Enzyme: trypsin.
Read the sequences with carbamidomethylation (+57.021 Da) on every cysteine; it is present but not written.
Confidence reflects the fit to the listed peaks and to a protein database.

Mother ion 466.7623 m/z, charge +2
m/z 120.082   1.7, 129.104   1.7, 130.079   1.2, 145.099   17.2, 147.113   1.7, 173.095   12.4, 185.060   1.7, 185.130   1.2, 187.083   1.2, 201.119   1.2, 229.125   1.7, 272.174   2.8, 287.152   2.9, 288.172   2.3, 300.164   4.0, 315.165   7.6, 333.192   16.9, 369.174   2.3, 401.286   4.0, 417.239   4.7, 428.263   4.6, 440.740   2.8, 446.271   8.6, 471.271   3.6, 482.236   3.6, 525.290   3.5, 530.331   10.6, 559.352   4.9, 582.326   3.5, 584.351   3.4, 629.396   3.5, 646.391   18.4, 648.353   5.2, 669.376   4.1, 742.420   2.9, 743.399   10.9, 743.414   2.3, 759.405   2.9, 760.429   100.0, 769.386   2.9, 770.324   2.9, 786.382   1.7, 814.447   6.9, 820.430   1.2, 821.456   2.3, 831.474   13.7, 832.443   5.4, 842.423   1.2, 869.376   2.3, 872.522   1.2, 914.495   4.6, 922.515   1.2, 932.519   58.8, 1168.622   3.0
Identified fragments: {"147.113": "y1", "333.192": "y2", "446.271": "y3", "559.352": "y4", "646.391": "y5", "760.429": "y6", "831.474": "y7", "173.095": "b2", "129.104": "y1-H2O", "428.263": "y3-H2O", "742.420": "y6-H2O", "743.414": "y6-NH3", "814.447": "y7-NH3", "582.326": "b6-H2O", "769.386": "b7-NH3", "145.099": "a2", "932.519": "prec", "201.119": "int SL", "315.165": "int NSL"}
Peptide call: TANSLLWK
ID confidence: high, 99%
Also possible: none close
Formula: C43H69N11O12
Mass error: -2.9 ppm
Matched intensity: 72%
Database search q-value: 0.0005
Precursor neutral mass: 931.510 Da
Stretches of unproven order: none